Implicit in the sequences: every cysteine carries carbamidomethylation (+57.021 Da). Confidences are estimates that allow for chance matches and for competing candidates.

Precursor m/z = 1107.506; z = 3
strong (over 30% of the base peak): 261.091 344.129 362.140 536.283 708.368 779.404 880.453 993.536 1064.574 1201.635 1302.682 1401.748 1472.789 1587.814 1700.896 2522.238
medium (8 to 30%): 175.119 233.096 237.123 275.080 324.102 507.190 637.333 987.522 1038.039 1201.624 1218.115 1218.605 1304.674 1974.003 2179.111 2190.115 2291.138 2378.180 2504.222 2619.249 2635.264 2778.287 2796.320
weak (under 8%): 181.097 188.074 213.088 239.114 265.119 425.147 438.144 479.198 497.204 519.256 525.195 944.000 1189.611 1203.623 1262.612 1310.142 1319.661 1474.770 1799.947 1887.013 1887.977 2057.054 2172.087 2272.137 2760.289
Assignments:
- 175.119: y1
- 233.096: a2
- 237.123: TY-CO internal
- 239.114: TH internal
- 261.091: b2
- 265.119: TY internal
- 275.080: CN internal
- 324.102: YC internal
- 344.129: b3-H2O
- 362.140: b3
- 425.147: TYC internal
- 438.144: YCN internal
- 497.204: a4
- 507.190: b4-H2O
- 519.256: y4-NH3
- 525.195: b4
- 536.283: y4
- 637.333: y5
- 708.368: y6
- 779.404: y7
- 880.453: y8
- 944.000: y18++
- 987.522: y19++
- 993.536: y9
- 1038.039: y20++
- 1064.574: y10
- 1189.611: y23++
- 1201.635: y11
- 1218.115: y24++
- 1302.682: y12
- 1310.142: y26-NH3++
- 1401.748: y13
- 1472.789: y14
- 1587.814: y15
- 1700.896: y16
- 1799.947: y17
- 1887.013: y18
- 2057.054: y20-H2O
- 2172.087: y21-H2O
- 2190.115: y21
- 2291.138: y22
- 2378.180: y23
- 2504.222: y25-H2O
- 2522.238: y25
- 2619.249: y26-NH3
- 2778.287: y27-H2O
- 2796.320: y27
Interpretation: METYCNSGSTDTSSVIDAVTHALTAATPYTR [99%]
Molecular formula: C138H218N38O53S2; Calculated monoisotopic mass: 3319.4973 Da; Share of listed intensity explained: 89%; Backbone bonds with an ion: 26 of 30; Precursor neutral mass: 3319.496 Da; Residues the ladder does not order: M1-E2, C5-N6, P28-T30

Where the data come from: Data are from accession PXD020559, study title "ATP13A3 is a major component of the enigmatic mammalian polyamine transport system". Sample species: Cricetulus griseus. The sample: strain: CHO cells; material: cells; extract: membrane fraction. The protein sample was treated with trypsin for digestion. Measured on Q Exactive HF. Fragment m/z values are singly charged equivalents where a charge could be assigned, and as recorded otherwise.